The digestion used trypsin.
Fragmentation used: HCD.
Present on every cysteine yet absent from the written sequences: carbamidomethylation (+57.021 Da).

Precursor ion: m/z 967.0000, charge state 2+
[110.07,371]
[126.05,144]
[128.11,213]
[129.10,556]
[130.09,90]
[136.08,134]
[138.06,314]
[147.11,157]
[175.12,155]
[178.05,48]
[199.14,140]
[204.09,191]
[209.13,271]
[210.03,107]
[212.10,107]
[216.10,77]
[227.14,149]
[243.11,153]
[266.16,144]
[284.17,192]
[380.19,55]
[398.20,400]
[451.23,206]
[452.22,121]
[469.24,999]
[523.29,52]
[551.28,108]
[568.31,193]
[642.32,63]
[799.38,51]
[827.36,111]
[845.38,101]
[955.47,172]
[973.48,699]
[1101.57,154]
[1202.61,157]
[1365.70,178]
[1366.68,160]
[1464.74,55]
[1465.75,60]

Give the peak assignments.
147.11 y1; 284.17 y2; 642.32 y5; 973.48 y8; 1101.57 y9; 551.28 y9++; 1202.61 y10; 1365.70 y11; 1464.74 y12; 227.14 b2; 398.20 b4; 469.24 b5; 568.31 b6; 129.10 y1-H2O; 130.09 y1-NH3; 266.16 y2-H2O; 955.47 y8-H2O; 209.13 b2-H2O; 380.19 b4-H2O; 451.23 b5-H2O; 452.22 b5-NH3; 128.11 a1; 199.14 a2; 243.11 internal AGN; 110.07 immonium H; 136.08 immonium Y

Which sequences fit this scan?
[Acetyl]-LAGNAVYTKPSFTQEHK 90%